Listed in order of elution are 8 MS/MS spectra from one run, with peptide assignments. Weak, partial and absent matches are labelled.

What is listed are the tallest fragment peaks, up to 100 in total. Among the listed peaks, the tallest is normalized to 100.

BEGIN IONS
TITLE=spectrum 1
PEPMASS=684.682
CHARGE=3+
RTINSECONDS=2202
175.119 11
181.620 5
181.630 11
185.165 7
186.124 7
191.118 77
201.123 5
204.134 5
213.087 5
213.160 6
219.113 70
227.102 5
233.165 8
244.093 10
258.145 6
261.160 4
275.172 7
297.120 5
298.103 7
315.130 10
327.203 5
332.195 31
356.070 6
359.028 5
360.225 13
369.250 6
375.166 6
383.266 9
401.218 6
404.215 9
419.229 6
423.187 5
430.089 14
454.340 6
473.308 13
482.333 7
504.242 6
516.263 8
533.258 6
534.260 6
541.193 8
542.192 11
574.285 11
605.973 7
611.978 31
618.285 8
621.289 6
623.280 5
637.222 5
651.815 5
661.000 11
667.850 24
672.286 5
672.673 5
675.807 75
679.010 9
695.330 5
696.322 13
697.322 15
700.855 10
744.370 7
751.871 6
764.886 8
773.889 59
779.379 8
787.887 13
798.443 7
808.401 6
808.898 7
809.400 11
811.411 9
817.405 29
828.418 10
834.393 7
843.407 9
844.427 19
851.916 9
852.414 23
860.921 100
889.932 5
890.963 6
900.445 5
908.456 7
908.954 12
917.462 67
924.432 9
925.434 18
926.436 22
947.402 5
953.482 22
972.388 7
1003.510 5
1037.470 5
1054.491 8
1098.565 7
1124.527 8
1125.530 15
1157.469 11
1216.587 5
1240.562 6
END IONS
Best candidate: AFLSSPDHVNRPINGN[+0.9840]GKQ, probability 0.90
Interpreted peaks: y2 +KQ at 275.172, y5 +GN[+0.9840]G at 504.242, y6 +N at 618.285, y8 +PI at 828.418, y10 +NR at 1098.565, y12^2+ +HV at 667.850, y14^2+ +PD at 773.889, y15^2+ +S at 817.405, y16^3+ +S at 574.285, y17^2+ +L at 917.462, y17^3+ at 611.978, y18^3+ +F at 661.000, b2 +AF at 219.113, b3 +L at 332.195, b4 +S at 419.229, b16^2+ at 860.921, b18^2+ +GK at 953.482, y2-NH3 at 258.145, y14-H2O^2+ at 764.886, y15-H2O^2+ at 808.401, y15-NH3^2+ at 808.898, y17-H2O^2+ at 908.456, y17-NH3^2+ at 908.954, b4-H2O at 401.218, b16-H2O^2+ at 851.916, b16-NH3^2+ at 852.414, a2 at 191.118, parent-NH3^3+ at 679.010, int(GK) at 186.124, int(LS) at 201.123, int(PD) at 213.087, int(FL-CO) at 233.165, int(FL) at 261.160, y15-NH3^2+ iso1 at 809.400

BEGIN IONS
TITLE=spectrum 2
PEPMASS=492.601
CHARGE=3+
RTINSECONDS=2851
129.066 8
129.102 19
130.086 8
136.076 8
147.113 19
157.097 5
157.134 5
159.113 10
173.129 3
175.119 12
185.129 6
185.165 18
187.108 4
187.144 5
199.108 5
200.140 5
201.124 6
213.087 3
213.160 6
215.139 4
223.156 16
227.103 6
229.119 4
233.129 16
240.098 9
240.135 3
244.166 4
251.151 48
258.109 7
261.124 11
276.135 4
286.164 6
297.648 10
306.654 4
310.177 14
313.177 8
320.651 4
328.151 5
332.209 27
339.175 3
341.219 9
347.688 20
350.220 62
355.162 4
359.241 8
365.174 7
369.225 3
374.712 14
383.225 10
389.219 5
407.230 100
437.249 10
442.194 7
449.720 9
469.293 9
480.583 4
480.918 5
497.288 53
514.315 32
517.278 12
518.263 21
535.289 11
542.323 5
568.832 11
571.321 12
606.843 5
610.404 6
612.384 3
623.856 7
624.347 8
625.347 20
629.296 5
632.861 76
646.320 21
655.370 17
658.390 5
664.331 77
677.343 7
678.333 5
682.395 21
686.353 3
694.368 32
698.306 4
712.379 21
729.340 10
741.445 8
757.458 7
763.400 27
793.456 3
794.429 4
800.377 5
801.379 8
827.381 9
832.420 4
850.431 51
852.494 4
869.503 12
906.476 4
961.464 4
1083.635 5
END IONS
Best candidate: HLVFQSVEQPYK via the M+1 peak, probability 0.90
Interpreted peaks: y1 +K at 147.113, y2 +Y at 310.177, y3 +P at 407.230, y4 +Q at 535.289, y5 +E at 664.331, y6 +V at 763.400, y7 +S at 850.431, b2 +HL at 251.151, b3 +V at 350.220, b4 +F at 497.288, b5 +Q at 625.347, b5^2+ at 313.177, b6 +S at 712.379, y1-H2O at 129.102, y1-NH3 at 130.086, y3-H2O at 389.219, y4-H2O at 517.278, y4-NH3 at 518.263, y5-H2O at 646.320, y7-H2O at 832.420, y8-NH3 at 961.464, b3-H2O at 332.209, b6-H2O at 694.368, b6-H2O^2+ at 347.688, b7-NH3 at 794.429, a2 at 223.156, a4 at 469.293, int(SV-CO) at 159.113, int(LV-CO) at 185.165, int(SV) at 187.108, int(VE-CO) at 201.124, int(LV) at 213.160, int(VE) at 229.119, int(PY-CO) at 233.129, int(EQ-H2O) at 240.098, int(EQ) at 258.109, int(PY) at 261.124, int(FQ) at 276.135, int(EQP) at 355.162, imm. Y at 136.076

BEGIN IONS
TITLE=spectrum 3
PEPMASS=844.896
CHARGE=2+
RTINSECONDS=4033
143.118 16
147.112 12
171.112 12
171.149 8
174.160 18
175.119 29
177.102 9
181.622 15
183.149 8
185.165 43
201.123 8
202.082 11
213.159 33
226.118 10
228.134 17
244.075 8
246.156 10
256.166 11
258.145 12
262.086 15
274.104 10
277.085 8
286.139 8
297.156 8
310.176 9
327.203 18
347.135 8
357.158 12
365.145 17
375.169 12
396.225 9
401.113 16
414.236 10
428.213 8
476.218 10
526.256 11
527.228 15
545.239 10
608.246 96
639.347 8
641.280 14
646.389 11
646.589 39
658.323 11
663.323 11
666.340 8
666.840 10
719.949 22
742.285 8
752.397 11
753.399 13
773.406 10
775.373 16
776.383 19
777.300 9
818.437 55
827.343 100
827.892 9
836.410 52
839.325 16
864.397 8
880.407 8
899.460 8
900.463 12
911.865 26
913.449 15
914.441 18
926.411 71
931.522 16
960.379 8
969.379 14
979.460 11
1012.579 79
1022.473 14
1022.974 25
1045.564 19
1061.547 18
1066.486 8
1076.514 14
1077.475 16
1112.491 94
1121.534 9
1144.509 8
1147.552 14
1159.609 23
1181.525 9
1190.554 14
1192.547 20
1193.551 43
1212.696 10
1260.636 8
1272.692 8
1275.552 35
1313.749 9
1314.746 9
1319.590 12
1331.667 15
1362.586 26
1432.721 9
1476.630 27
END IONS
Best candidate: VLNSYWVGEDS[+27.9949]TYK, probability 0.55; VLNSYWVGEDST[+27.9949]YK, probability 0.30
Positional isomers that this scan does not fully resolve.
Interpreted peaks, assuming the first: y1 +K at 147.112, y2 +Y at 310.176, y4 +S[+27.9949]T at 526.256, y5 +D at 641.280, y7 +GE at 827.343, y8 +V at 926.411, y9 +W at 1112.491, y10 +Y at 1275.552, y11 +S at 1362.586, y12 +N at 1476.630, b2 +VL at 213.159, b3 +N at 327.203, b4 +S at 414.236, b4-H2O at 396.225, a2 at 185.165, int(VGE) at 286.139, int(NSY-H2O) at 347.135, int(NSY) at 365.145

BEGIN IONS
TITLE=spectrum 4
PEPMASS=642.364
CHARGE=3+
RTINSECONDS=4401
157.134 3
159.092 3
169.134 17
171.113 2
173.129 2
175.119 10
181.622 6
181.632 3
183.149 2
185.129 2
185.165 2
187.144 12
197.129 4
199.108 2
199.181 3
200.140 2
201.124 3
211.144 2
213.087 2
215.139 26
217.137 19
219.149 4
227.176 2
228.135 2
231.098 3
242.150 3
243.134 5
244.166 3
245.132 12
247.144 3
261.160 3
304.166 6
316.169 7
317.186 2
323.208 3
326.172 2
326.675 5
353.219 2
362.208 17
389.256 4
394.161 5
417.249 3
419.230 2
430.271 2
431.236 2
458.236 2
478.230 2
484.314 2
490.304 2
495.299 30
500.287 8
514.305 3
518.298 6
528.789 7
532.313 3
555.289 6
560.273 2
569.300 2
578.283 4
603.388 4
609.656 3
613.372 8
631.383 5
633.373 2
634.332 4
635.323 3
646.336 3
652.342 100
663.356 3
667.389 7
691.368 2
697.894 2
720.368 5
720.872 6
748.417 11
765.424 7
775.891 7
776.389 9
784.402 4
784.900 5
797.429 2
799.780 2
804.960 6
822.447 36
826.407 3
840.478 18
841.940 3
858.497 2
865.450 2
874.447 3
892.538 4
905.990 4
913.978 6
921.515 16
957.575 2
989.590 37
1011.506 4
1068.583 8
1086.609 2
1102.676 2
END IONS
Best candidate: LMALTEYIPPKPAINPR via the M+1 peak, probability 0.99
Interpreted peaks: y1 +R at 175.119, y6 at 667.389, y8 +PK at 892.538, y9 +P at 989.590, y9^2+ at 495.299, y10 +I at 1102.676, y11^2+ +Y at 633.373, y12^2+ +E at 697.894, y13^2+ +T at 748.417, y14^2+ +L at 804.960, y15^2+ +A at 840.478, y16^2+ +M at 905.990, b2 +LM at 245.132, b3 +A at 316.169, a2 at 217.137, int(PPK) at 323.208, int(TEY) at 394.161

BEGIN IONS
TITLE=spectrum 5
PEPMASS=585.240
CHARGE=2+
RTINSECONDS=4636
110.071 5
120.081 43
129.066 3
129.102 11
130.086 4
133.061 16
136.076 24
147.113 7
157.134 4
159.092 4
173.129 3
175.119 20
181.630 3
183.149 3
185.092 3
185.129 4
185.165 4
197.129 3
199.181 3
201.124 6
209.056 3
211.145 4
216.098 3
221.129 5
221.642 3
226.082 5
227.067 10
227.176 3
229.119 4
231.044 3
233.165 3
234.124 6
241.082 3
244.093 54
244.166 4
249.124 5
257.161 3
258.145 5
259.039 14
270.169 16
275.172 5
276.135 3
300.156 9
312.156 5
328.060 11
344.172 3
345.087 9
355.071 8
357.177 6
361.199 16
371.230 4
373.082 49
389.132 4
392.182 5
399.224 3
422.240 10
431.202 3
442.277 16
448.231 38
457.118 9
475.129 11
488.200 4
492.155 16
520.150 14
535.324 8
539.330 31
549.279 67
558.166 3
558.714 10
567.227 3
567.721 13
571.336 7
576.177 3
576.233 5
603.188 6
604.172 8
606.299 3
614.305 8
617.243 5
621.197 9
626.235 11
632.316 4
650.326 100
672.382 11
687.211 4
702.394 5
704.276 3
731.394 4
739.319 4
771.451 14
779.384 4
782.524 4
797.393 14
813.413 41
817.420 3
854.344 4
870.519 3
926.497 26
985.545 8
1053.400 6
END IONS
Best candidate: C[+39.9949]DNFTTSWR, probability 0.75
Interpreted peaks: y1 +R at 175.119, y2 +W at 361.199, y3 +S at 448.231, y4 +T at 549.279, y5 +T at 650.326, y6 +F at 797.393, b2 +C[+39.9949]D at 259.039, b3 +N at 373.082, b4 +F at 520.150, b5 +T at 621.197, y2-NH3 at 344.172, y3-NH3 at 431.202, y5-H2O at 632.316, y6-H2O at 779.384, b3-H2O at 355.071, b5-H2O at 603.188, b5-NH3 at 604.172, a2 at 231.044, a3 at 345.087, a4 at 492.155, parent-H2O^2+ at 576.233, int(FT-CO) at 221.129, int(FT) at 249.124, imm. F at 120.081, imm. W at 159.092

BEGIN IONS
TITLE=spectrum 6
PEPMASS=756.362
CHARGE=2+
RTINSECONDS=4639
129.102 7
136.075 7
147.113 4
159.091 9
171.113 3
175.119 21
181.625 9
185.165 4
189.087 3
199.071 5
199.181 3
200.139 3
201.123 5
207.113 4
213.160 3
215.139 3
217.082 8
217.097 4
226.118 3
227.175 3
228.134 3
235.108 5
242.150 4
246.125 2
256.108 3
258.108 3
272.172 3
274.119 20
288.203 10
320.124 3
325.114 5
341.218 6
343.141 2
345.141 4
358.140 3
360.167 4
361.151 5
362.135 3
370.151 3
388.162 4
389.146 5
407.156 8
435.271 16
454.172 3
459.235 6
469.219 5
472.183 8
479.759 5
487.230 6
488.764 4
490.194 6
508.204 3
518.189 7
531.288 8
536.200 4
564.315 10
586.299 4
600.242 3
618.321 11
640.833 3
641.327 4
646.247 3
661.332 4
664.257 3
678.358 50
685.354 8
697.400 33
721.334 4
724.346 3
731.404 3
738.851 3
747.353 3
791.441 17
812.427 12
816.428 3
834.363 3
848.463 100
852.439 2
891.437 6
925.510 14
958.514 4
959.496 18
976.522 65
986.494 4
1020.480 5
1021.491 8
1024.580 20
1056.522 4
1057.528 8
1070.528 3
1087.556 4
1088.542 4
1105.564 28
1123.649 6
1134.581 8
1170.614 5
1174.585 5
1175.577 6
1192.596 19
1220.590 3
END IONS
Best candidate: [+27.9949]-GSFSEQGINEFLR, probability 0.60; GS[+27.9949]FSEQGINEFLR, probability 0.20
Positional isomers that this scan does not fully resolve.
Interpreted peaks, assuming the first: y1 +R at 175.119, y2 +L at 288.203, y3 +F at 435.271, y4 +E at 564.315, y5 +N at 678.358, y6 +I at 791.441, y7 +G at 848.463, y8 +Q at 976.522, y8^2+ at 488.764, y9 +E at 1105.564, y10 +S at 1192.596, b3 +[+27.9949]-GSF at 320.124, b4 +S at 407.156, b5 +E at 536.200, b6 +Q at 664.257, b8 +GI at 834.363, y5-NH3 at 661.332, y8-H2O at 958.514, y8-NH3 at 959.496, y8-H2O^2+ at 479.759, y9-H2O at 1087.556, y9-NH3 at 1088.542, y10-H2O at 1174.585, y10-NH3 at 1175.577, b4-H2O at 389.146, b5-H2O at 518.189, b6-H2O at 646.247, a5 at 508.204, parent-H2O^2+ at 747.353, int(GI) at 171.113, int(SE-CO) at 189.087, int(SE-H2O) at 199.071, int(IN-CO) at 200.139, int(SF-CO) at 207.113, int(SE) at 217.082, int(SF-H2O) at 217.097, int(IN) at 228.134, int(SF) at 235.108, int(EQ) at 258.108, int(SEQ) at 345.141

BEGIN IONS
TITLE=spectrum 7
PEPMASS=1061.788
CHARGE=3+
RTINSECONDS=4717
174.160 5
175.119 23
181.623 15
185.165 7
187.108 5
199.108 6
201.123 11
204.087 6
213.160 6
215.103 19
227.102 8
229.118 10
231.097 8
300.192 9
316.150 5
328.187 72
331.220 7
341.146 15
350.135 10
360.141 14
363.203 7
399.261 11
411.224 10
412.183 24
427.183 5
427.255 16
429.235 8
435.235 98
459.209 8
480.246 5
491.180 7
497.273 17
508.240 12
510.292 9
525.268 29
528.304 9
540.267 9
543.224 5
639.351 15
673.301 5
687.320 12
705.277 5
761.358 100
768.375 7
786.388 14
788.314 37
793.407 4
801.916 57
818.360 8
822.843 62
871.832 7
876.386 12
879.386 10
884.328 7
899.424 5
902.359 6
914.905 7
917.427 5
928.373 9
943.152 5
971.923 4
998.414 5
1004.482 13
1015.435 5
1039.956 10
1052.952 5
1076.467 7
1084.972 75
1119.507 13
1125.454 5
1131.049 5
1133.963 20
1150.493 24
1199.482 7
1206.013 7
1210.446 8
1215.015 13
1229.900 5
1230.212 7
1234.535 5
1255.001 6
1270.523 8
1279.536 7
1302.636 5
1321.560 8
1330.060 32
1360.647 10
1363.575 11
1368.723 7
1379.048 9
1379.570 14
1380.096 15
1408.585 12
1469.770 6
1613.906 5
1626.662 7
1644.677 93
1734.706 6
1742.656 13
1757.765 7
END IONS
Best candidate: VDIVTEEMPENALPS[+79.9663]DEDDKDPNDPYR, probability 0.95
Interpreted peaks: y1 +R at 175.119, y3 +PY at 435.235, y6 +PND at 761.358, y7 +D at 876.386, y8 +K at 1004.482, y9 +D at 1119.507, y10 +D at 1234.535, y11 +E at 1363.575, y14 +PS[+79.9663]D at 1742.656, y14^2+ at 871.832, y15^2+ +L at 928.373, y19^2+ at 1133.963, y20^2+ +M at 1199.482, y23^2+ +TEE at 1379.048, b2 +VD at 215.103, b3 +I at 328.187, b4 +V at 427.255, b5 +T at 528.304, b7 +EE at 786.388, b8 +M at 917.427, y14-H3PO4 at 1644.677, y14-H3PO4^2+ at 822.843, y15-H3PO4 at 1757.765, y15-H3PO4^2+ at 879.386, y16-H3PO4^2+ at 914.905, y17-H3PO4^2+ at 971.923, y19-H3PO4^2+ at 1084.972, y19-NH3^2+ at 1125.454, y20-H3PO4^2+ at 1150.493, y21-H3PO4^2+ at 1215.015, y21-H2O^2+ at 1255.001, y22-H3PO4^2+ at 1279.536, y23-H3PO4^2+ at 1330.060, b5-H2O at 510.292, b7-H2O at 768.375, b8-H2O at 899.424, a2 at 187.108, a3 at 300.192, a4 at 399.261, int(IV-CO) at 185.165, int(PE-CO) at 199.108, int(VT) at 201.123, int(IV) at 213.160, int(PE) at 227.102, int(DI) at 229.118, int(TE) at 231.097, int(PEN) at 341.146, int(TEE) at 360.141, int(PENA) at 412.183, int(DIVT) at 429.235, int(VTEE) at 459.209, int(TEEM) at 491.180, int(PENAL) at 525.268

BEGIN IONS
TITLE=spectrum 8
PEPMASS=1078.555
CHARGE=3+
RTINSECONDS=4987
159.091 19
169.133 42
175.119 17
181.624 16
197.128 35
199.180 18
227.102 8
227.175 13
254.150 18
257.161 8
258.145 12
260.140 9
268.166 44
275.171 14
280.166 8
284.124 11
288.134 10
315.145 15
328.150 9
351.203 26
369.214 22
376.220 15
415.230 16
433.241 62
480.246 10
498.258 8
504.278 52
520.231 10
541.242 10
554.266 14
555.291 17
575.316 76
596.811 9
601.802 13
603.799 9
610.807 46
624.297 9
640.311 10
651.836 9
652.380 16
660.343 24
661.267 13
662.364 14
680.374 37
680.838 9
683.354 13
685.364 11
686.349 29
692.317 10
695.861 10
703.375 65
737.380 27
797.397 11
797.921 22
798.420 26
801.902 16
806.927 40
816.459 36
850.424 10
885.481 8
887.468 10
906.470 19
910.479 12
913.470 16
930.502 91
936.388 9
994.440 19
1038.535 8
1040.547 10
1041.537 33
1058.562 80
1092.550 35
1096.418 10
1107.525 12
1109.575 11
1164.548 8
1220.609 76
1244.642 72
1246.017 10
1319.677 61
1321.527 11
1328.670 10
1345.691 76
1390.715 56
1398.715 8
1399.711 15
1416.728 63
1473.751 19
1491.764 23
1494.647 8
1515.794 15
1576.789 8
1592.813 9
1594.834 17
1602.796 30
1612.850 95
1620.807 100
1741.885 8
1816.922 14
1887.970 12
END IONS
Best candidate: LLTNTHPEWQVATEPVATWQNIQAAGTQK via the M+1 peak, probability 0.99
Interpreted peaks: y2 +QK at 275.171, y3 +T at 376.220, y4 +G at 433.241, y5 +A at 504.278, y6 +A at 575.316, y7 +Q at 703.375, y8 +I at 816.459, y9 +N at 930.502, y10 +Q at 1058.562, y11 +W at 1244.642, y12 +T at 1345.691, y13 +A at 1416.728, y14 +V at 1515.794, y15 +P at 1612.850, y15^2+ at 806.927, y16 +E at 1741.885, b2 +LL at 227.175, b6 at 680.374, b8 +PE at 906.470, b9 +W at 1092.550, b10 +Q at 1220.609, b10^2+ at 610.807, b11 +V at 1319.677, b11^2+ at 660.343, b12 +A at 1390.715, b12^2+ at 695.861, b13 +T at 1491.764, b14 +E at 1620.807, b16 +PV at 1816.922, b17 +A at 1887.970, y2-H2O at 257.161, y2-NH3 at 258.145, y4-H2O at 415.230, y7-H2O at 685.364, y7-NH3 at 686.349, y9-NH3 at 913.470, y10-H2O at 1040.547, y10-NH3 at 1041.537, y12-NH3 at 1328.670, y13-H2O at 1398.715, y13-NH3 at 1399.711, y15-H2O at 1594.834, y15-H2O^2+ at 797.921, y15-NH3^2+ at 798.420, b6-H2O at 662.364, b10-H2O^2+ at 601.802, b11-NH3^2+ at 651.836, b13-H2O at 1473.751, b13-H2O^2+ at 737.380, b14-H2O at 1602.796, b14-H2O^2+ at 801.902, b15-H2O^2+ at 850.424, a2 at 199.180, a6 at 652.380, a14 at 1592.813, int(PV-CO) at 169.133, int(PV) at 197.128, int(PE) at 227.102, int(TW-CO) at 260.140, int(PVA) at 268.166, int(TW) at 288.134, int(WQ) at 315.145, int(TEP) at 328.150, int(PVAT) at 369.214, int(PEWQ) at 541.242, int(PVATW) at 555.291, int(PEWQV) at 640.311, int(PVATWQ) at 683.354, imm. W at 159.091

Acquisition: The sample material stems from Cricetulus griseus. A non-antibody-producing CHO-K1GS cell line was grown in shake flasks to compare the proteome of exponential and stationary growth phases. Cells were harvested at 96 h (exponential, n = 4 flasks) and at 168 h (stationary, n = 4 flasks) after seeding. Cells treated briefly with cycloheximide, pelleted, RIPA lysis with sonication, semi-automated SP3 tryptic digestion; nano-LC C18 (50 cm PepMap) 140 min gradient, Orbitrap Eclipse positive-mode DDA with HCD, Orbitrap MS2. Recorded for this sample: strain: CHO-K1GS (non-antibody producing); material: cell pellet; medium: CD FortiCHO with 4 mM L-glutamine; treatment: cycloheximide before harvest; dose: 100 µg/ml for 5 min; time: 96 h (exponential phase). Peptides were produced with trypsin as the protease. For these measurements the instrument was Orbitrap Eclipse and fragmentation was done by HCD.